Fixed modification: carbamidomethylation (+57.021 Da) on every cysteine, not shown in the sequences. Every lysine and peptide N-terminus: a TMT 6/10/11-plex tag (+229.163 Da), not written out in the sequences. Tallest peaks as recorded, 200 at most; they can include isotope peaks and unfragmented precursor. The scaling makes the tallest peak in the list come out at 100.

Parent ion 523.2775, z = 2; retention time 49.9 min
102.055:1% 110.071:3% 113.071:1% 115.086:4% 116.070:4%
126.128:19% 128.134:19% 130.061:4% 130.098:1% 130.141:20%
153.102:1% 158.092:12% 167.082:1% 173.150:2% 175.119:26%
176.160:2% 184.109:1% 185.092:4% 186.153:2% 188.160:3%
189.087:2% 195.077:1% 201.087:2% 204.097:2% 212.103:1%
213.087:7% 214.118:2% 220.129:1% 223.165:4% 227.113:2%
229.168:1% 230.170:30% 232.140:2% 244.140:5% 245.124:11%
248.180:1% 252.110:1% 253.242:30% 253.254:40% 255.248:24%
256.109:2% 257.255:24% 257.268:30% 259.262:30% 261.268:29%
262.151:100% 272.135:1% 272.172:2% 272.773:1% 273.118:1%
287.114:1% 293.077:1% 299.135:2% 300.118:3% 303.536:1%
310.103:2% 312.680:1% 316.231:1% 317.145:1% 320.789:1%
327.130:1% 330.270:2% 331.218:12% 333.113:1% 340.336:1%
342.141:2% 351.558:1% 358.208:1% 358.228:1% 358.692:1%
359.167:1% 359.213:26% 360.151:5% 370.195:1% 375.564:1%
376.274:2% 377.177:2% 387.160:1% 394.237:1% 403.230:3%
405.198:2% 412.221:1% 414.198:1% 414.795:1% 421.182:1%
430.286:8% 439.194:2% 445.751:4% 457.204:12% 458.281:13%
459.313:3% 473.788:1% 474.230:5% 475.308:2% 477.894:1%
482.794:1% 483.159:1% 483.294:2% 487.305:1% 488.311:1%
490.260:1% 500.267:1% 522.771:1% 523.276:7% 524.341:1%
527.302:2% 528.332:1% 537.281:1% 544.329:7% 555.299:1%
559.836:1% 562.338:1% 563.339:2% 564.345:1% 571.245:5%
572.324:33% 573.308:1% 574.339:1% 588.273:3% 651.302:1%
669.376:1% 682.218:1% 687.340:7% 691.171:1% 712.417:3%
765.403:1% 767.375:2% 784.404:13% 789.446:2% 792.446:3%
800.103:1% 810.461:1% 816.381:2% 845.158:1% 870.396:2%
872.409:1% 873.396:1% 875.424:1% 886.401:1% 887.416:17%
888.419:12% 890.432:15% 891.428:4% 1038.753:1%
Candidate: EVNPDSR, 99%
Calculated mass: 1044.5403 Da; Matched intensity: 52%; Bond coverage: 6 of 6; Taxon: Mytilus galloprovincialis
Annotation: 175.119: y1 | 262.151: y2 | 377.177: y3 | 474.230: y4 | 588.273: y5 | 687.340: y6 | 359.213: b1 | 458.281: b2 | 572.324: b3 | 669.376: b4 | 784.404: b5 | 158.092: y1-NH3 | 244.140: y2-H2O | 245.124: y2-NH3 | 359.167: y3-H2O | 360.151: y3-NH3 | 457.204: y4-NH3 | 571.245: y5-NH3 | 555.299: b3-NH3 | 767.375: b5-NH3 | 331.218: a1 | 430.286: a2 | 544.329: a3 | 523.276: precursor++ | 184.109: internal NP-CO | 185.092: internal PD-CO | 212.103: internal NP | 213.087: internal PD | 214.118: internal VN | 300.118: internal PDS | 327.130: internal NPD | 102.055: E immonium | 230.170: cleaved tag | 126.128: reporter ion | 128.134: reporter ion | 130.141: reporter ion

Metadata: The sample comes from Mytilus galloprovincialis. Recorded for this sample: material: oocytes; multiplexed conditions: seawater control, DMSO 1.5 M, ethylene glycol 1.5 M, each cryoprotectant with flash freezing or monitored slow freezing; fraction: 1. Proteins were subjected to digestion with trypsin. Spectrometer: LTQ Orbitrap Elite.